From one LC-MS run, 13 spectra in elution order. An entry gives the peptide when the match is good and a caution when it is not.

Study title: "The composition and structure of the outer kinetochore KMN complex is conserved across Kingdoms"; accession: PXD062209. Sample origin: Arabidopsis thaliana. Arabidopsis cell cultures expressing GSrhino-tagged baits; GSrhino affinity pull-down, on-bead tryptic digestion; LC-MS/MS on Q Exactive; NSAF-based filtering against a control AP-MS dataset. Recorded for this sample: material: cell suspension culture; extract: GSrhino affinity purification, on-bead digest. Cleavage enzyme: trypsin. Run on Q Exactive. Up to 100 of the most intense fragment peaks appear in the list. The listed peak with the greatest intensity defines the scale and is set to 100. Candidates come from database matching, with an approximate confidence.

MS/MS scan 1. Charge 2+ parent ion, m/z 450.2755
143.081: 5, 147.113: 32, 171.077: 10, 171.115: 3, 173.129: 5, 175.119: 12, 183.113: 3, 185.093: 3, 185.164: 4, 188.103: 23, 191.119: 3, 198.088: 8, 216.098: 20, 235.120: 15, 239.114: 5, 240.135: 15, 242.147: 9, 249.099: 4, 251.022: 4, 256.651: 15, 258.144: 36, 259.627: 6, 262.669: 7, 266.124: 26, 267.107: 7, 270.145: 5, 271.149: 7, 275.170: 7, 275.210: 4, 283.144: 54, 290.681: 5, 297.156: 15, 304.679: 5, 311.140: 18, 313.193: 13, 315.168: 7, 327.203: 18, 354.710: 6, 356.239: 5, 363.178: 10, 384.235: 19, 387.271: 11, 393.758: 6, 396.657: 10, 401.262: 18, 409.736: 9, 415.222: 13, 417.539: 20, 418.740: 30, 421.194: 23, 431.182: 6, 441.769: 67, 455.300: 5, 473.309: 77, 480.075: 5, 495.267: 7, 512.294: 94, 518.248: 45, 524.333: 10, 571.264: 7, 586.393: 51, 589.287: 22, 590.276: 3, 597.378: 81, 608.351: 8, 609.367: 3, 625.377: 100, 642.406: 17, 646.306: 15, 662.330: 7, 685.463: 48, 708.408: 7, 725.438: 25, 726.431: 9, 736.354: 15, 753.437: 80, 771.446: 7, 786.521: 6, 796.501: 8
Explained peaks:
ion	m/z
y1+ +K	147.113
y2+ +Q	275.170
b2+ +RN	271.149
b3+ +L	384.235
b4+ +Q	512.294
b4++	256.651
b5+ +L	625.377
b5++	313.193
b6+ +Q	753.437
y2-NH3+	258.144
b4-NH3+	495.267
b5-NH3+	608.351
b5-NH3++	304.679
a3+	356.239
a6+	725.438
Candidate: RNLQLQK
Probability correct: 0.65
Probable co-eluting peptide: NTVIPTKK, 2+, precursor 450.78. Ions: b2+ 216.098, y2+ 275.210, b3+ 315.168, y4+ 473.309, y5+ 586.393, y6+ 685.463

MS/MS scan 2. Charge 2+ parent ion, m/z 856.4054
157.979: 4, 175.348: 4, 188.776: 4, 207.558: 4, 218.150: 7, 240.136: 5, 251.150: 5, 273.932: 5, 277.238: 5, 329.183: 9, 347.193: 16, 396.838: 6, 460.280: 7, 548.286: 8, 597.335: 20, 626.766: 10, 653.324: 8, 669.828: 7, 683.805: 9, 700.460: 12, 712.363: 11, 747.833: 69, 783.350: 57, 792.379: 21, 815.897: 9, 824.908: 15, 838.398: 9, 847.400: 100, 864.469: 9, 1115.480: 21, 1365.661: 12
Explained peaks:
ion	m/z
y2+ +AK	218.150
y3+ +E	347.193
y4+ +L	460.280
y5+ +H	597.335
y6+ +D	712.363
b6+	548.286
b11+	1115.480
b12++ +H	626.766
b14++ +LE	747.833
b15++ +A	783.350
y3-H2O+	329.183
precursor-H2O++	847.400
int(HL)	251.150
Candidate: KGGTGFAEHDDHLEAK
Probability correct: 0.90

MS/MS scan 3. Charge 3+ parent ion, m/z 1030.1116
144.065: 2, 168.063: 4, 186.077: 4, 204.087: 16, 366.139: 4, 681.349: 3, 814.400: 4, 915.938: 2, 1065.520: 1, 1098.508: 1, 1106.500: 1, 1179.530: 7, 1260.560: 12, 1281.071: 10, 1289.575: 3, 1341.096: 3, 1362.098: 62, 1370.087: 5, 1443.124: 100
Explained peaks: nothing assigned
Candidate: no peptide assigned

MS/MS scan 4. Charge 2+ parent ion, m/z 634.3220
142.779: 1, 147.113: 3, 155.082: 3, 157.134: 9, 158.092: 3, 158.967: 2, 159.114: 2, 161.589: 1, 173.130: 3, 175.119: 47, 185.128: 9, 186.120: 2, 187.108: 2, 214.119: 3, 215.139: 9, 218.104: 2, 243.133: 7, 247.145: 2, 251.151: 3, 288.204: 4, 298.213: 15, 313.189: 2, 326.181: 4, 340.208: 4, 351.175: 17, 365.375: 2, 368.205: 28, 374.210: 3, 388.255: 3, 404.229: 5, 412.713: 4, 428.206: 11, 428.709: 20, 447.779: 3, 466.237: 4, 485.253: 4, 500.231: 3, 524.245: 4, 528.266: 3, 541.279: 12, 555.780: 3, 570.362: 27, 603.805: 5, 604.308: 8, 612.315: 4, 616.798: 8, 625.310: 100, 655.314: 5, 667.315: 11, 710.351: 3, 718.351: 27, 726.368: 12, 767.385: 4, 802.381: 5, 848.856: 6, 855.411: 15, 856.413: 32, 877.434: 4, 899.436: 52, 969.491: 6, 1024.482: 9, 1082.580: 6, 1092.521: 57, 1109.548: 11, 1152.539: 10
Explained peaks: nothing assigned
Candidate: no reliable match

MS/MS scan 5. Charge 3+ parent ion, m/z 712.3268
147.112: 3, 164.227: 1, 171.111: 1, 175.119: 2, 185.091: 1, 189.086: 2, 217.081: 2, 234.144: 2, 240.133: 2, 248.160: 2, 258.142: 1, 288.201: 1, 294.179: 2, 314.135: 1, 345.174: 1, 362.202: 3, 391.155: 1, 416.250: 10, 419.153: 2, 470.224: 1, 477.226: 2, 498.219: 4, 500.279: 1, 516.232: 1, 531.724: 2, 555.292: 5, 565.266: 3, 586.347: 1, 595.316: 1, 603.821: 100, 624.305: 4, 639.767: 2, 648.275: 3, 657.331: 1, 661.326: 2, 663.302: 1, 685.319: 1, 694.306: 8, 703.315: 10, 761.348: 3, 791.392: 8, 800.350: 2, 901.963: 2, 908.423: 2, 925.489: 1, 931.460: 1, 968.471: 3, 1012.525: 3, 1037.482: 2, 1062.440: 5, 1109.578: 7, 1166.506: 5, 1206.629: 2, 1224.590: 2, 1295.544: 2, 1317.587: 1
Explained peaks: nothing assigned
Candidate: unassigned
Several fragments fit a peptide of similar m/z: KEEEFHFDQSK, 2+, precursor 712.33. Ions: y1+ 147.112, y2+ 234.144, y3+ 362.202, b4+ 516.232, b5+ 663.302, y7+ 908.423, y9+ 1166.506

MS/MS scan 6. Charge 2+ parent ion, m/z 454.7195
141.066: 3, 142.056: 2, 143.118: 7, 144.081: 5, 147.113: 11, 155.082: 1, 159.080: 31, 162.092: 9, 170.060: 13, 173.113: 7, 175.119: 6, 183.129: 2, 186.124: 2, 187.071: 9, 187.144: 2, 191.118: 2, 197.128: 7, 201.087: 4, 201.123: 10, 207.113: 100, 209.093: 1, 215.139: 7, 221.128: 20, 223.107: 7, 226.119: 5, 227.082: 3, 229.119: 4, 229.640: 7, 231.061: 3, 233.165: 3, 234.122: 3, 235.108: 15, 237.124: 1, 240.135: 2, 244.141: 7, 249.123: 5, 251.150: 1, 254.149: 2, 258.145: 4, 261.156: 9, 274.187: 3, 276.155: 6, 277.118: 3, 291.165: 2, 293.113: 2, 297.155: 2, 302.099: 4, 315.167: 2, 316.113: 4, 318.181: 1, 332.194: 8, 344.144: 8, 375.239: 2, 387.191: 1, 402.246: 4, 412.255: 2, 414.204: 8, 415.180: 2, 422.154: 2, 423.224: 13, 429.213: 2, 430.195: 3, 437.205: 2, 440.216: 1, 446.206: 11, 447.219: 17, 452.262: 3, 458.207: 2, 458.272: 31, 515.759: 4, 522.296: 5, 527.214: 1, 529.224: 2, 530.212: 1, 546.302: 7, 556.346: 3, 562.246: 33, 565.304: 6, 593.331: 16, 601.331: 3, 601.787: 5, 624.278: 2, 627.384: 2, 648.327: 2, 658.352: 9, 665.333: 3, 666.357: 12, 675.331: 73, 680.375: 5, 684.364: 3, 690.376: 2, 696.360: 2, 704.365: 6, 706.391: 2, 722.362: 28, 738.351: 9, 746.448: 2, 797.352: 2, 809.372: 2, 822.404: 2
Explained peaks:
ion	m/z
y1+ +K	147.113
y2+ +E	276.155
y3+ +F	423.224
y4+ +V	522.296
y5+ +A	593.331
y6+ +E	722.362
b2+ +DA	187.071
b3+ +E	316.113
y2-H2O+	258.145
y6-H2O+	704.365
precursor-NH3++	446.206
Candidate: DAEAVFEK
Probability correct: 0.90
Probable co-eluting peptide: SFLDDANK, 2+, precursor 455.22. Ions: b2+ 235.108, y2+ 261.156, y3+ 332.194, y4+ 447.219, y5+ 562.246, y6+ 675.331, y7+ 822.404

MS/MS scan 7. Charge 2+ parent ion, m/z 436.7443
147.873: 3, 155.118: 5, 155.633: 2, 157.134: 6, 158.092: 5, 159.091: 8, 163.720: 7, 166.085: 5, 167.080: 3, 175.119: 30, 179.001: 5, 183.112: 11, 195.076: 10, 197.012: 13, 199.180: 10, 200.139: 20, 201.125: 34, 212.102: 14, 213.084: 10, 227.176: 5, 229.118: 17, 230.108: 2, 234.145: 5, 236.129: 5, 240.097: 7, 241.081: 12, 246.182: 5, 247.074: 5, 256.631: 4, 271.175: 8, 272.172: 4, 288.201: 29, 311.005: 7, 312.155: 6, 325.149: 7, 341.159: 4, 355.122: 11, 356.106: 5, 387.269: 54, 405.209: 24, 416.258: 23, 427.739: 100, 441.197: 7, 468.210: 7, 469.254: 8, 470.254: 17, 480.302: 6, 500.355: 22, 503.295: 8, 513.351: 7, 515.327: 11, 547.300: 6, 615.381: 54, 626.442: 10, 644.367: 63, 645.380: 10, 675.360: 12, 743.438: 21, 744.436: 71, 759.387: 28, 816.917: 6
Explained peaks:
ion	m/z
y1+ +R	175.119
y2+ +L	288.201
y3+ +V	387.269
y4+ +I	500.355
y5+ +D	615.381
y1-NH3+	158.092
y2-NH3+	271.175
b2-H2O+	240.097
b2-NH3+	241.081
b3-H2O+	355.122
b3-NH3+	356.106
b4-H2O+	468.210
precursor-H2O++	427.739
int(DI-CO)	201.125
int(DI)	229.118
Candidate: QEDIVLR
Probability correct: 0.90

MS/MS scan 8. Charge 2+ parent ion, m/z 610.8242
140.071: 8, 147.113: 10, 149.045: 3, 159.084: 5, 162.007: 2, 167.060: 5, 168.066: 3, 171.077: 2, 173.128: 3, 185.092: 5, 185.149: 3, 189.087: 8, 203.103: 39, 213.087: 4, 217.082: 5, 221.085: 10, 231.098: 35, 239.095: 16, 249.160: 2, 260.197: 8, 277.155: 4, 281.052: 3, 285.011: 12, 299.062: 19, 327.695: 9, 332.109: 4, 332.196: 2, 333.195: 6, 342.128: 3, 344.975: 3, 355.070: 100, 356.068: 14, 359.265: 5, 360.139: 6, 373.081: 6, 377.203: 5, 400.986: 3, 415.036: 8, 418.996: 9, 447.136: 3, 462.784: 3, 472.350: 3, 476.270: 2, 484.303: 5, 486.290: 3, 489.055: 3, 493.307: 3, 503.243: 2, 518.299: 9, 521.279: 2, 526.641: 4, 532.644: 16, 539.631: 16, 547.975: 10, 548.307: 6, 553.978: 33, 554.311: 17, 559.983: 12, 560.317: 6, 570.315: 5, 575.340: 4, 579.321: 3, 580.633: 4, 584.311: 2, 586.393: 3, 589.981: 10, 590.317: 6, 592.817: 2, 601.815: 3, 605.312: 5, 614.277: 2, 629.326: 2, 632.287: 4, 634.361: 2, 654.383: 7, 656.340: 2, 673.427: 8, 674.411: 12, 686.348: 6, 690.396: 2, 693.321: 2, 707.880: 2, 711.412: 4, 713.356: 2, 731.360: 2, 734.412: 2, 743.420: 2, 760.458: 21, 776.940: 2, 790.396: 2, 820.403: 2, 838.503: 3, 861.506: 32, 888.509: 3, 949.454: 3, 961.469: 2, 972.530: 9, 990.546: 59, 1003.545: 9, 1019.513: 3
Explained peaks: nothing assigned
Candidate: unidentified

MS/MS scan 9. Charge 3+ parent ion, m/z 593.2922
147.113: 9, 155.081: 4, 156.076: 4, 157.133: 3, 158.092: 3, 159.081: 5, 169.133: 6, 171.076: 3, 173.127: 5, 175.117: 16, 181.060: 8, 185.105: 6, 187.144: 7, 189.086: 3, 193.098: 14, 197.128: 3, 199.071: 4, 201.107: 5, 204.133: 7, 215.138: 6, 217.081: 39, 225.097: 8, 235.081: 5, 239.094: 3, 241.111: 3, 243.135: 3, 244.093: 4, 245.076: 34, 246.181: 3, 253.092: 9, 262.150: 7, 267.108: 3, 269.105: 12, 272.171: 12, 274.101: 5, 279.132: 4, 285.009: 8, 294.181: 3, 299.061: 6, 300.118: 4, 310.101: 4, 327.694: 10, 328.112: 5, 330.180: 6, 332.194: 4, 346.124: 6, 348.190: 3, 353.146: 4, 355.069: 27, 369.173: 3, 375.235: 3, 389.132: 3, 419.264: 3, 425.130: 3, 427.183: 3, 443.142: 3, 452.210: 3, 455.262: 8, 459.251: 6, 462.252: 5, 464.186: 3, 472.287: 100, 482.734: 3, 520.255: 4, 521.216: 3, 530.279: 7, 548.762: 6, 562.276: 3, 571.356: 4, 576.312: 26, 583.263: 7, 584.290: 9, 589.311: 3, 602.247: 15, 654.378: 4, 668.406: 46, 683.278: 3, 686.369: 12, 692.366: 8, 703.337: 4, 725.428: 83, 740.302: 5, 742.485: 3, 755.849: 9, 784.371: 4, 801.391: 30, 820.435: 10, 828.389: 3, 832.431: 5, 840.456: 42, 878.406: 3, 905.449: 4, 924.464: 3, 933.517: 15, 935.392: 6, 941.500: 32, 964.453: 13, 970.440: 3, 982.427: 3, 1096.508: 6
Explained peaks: nothing assigned
Candidate: no peptide assigned
Several fragments fit a peptide of similar m/z: DETDGPVPLSR, 2+, precursor 593.29. Ions: y1+ 175.117, b2+ 245.076, y2+ 262.150, b3+ 346.124, y3+ 375.235, y4+ 472.287, y5+ 571.356, y6+ 668.406, y7+ 725.428, y8+ 840.456, y9+ 941.500

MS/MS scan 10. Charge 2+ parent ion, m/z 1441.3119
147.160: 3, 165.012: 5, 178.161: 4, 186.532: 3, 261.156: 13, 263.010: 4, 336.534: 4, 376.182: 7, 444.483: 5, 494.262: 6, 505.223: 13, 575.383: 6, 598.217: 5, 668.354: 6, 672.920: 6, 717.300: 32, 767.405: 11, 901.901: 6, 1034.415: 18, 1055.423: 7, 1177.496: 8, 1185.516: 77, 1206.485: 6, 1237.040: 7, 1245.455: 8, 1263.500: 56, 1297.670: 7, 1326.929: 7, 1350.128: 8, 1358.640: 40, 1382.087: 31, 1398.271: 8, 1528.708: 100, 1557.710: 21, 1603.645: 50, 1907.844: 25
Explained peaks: nothing assigned
Candidate: not identified

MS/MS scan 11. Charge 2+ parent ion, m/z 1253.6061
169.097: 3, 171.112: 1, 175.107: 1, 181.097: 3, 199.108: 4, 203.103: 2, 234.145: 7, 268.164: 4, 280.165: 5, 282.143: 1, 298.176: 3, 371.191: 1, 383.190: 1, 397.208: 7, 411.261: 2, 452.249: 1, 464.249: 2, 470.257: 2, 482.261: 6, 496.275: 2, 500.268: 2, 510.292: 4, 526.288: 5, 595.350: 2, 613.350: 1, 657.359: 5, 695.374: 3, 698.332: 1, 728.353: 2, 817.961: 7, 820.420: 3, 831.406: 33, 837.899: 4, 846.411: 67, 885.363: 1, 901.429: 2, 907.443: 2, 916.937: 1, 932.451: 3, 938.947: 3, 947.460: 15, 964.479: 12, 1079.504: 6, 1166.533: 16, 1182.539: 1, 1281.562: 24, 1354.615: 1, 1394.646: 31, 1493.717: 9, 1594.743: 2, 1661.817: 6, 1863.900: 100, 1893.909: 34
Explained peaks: nothing assigned
Candidate: no confident match

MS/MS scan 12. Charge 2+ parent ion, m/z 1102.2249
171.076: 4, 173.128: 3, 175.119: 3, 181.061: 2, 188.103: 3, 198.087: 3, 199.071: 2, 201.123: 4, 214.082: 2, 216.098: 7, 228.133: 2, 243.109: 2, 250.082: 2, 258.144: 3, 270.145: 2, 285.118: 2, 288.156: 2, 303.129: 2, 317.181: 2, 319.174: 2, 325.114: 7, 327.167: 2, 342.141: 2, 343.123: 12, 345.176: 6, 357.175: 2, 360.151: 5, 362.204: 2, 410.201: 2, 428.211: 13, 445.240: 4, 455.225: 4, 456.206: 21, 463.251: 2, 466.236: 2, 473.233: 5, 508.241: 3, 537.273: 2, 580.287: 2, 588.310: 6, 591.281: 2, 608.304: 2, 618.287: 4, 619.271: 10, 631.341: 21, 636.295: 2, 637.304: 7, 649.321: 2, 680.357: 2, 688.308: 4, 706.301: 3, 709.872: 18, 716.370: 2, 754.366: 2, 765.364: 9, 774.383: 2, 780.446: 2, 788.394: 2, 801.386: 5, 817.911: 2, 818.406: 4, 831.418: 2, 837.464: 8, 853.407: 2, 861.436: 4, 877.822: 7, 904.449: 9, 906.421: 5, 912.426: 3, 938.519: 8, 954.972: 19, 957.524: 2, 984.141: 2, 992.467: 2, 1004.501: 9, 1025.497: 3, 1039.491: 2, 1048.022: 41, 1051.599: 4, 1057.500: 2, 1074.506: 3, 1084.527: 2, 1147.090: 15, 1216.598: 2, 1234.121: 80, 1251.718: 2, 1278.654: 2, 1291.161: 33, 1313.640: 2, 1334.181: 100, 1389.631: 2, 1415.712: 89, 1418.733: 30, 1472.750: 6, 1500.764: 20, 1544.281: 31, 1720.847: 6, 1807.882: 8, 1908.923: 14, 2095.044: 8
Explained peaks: nothing assigned
Candidate: none found

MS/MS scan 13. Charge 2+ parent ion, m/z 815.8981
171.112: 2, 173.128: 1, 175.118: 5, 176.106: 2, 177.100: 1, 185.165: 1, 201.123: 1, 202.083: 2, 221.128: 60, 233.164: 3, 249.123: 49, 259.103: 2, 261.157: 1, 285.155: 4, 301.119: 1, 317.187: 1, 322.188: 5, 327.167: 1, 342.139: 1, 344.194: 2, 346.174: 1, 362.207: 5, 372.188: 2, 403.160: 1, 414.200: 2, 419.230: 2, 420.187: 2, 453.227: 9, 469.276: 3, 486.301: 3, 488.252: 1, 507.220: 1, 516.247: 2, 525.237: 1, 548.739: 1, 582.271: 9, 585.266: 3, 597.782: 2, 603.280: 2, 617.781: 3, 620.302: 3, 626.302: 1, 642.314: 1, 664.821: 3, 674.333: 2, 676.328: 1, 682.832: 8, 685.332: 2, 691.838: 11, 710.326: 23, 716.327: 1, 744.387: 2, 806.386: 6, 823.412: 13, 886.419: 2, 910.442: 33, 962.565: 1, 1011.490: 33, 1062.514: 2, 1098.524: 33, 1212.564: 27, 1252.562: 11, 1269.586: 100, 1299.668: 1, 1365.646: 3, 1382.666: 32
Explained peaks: nothing assigned
Candidate: no confident match